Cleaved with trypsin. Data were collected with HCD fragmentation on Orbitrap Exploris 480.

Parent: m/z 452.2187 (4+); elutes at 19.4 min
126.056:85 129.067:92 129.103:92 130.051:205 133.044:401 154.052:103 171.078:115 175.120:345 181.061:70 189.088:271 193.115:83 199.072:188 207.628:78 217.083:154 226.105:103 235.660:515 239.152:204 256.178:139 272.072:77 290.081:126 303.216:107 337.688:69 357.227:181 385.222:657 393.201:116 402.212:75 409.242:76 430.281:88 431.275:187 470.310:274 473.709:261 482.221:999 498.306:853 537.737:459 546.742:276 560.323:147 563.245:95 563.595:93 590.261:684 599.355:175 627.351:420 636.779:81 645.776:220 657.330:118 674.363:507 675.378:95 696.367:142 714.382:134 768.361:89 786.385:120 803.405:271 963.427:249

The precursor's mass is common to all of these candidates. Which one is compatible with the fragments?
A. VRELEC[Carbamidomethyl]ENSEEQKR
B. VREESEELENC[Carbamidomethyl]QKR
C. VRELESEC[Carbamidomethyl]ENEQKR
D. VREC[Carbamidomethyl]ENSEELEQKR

C, that is, VRELESEC[Carbamidomethyl]ENEQKR.

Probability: 0.99
Explained peaks: 133.044 (imm(C(cam))), 175.120 (y1), 189.088 (int(ES-CO)), 193.115 (b3²⁺), 199.072 (int(ES-H2O)), 207.628 (y3-NH3²⁺), 217.083 (int(ES)), 239.152 (b2-NH3), 256.178 (b2), 272.072 (int(EC[Carbamidomethyl]-H2O)), 290.081 (int(EC[Carbamidomethyl])), 303.216 (y2), 337.688 (y5²⁺), 357.227 (a3), 385.222 (b3), 393.201 (y6-H2O²⁺), 431.275 (y3), 470.310 (a4), 473.709 (y7-NH3²⁺), 482.221 (y7²⁺), 498.306 (b4), 537.737 (y8-H2O²⁺), 546.742 (y8²⁺), 560.323 (y4), 590.261 (y9²⁺), 599.355 (a5), 627.351 (b5), 645.776 (y10-H2O²⁺), 657.330 (y5-NH3), 674.363 (y5), 696.367 (b6-H2O), 714.382 (b6), 786.385 (y6-NH3), 803.405 (y6)